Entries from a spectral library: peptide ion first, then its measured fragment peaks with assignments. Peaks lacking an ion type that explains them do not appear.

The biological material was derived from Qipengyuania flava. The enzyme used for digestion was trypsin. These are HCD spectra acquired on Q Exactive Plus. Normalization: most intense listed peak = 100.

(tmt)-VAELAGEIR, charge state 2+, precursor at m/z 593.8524
102.055 [8] (imm(E))
112.087 [6] (imm(R-NH3))
158.092 [26] (y1-NH3)
175.119 [80] (y1)
187.072 [5] (int GE)
230.170 [78] (tag ion)
271.175 [15] (y2-NH3)
288.202 [100] (y2)
301.243 [20] (a1)
329.237 [31] (b1)
400.275 [17] (b2)
501.324 [4] (a3)
529.314 [42] (b3)
545.302 [8] (y5)
642.403 [30] (b4)
658.388 [21] (y6)
713.435 [20] (b5)
770.463 [25] (b6)
787.434 [6] (y7)
858.468 [31] (y8)
871.505 [15] (a7)
899.503 [60] (b7)
Probability: 99%

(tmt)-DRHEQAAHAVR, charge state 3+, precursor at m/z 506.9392
102.055 [7] (imm(E))
110.071 [92] (imm(H))
112.087 [11] (imm(R-NH3))
158.091 [11] (y1-NH3)
175.119 [100] (y1)
209.102 [6] (int AH)
230.169 [9] (tag ion)
311.169 [8] (b3-NH3(2+))
375.688 [25] (b4-NH3(2+))
384.202 [9] (b4(2+))
448.234 [14] (b5(2+))
475.240 [10] (b6-NH3(2+))
482.281 [11] (y4)
483.749 [13] (b6(2+))
500.937 [11] (parent-H2O(3+))
501.264 [60] (parent-NH3(3+))
509.761 [9] (y9(2+))
510.756 [8] (b7-NH3(2+))
519.268 [48] (b7(2+))
553.318 [12] (y5)
579.287 [11] (b8-NH3(2+))
587.801 [54] (b8(2+))
623.316 [30] (b9(2+))
624.357 [8] (y6)
752.418 [25] (y7)
881.464 [12] (y8)
1037.526 [10] (b7)
Probability: 95%

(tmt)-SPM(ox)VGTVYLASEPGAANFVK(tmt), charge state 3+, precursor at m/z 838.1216
102.055 [5] (imm(E))
136.075 [49] (imm(Y))
155.081 [14] (int PG)
226.118 [17] (int PGA)
230.169 [20] (tag ion)
249.159 [10] (int YL-CO)
277.154 [11] (int YL)
297.155 [10] (int PGAA)
317.202 [7] (b1)
376.275 [46] (y1)
411.197 [5] (int PGAAN)
475.343 [35] (y2)
516.804 [36] (y8(2+))
558.265 [8] (int PGAANF)
561.290 [10] (b3)
622.411 [22] (y3)
660.358 [8] (b4)
717.380 [6] (b5)
736.456 [23] (y4)
754.427 [5] (b6-CH4SO)
800.414 [26] (b6-H2O)
807.493 [23] (y5)
818.425 [20] (b6)
853.494 [9] (b7-CH4SO)
878.532 [7] (y6)
917.493 [47] (b7)
935.544 [9] (y7)
1015.570 [5] (y8-NH3)
1032.601 [100] (y8)
1080.556 [31] (b8)
1193.651 [7] (b9)
1248.660 [6] (y10)
1264.667 [4] (b10)
1480.748 [6] (b12)
Probability: 99%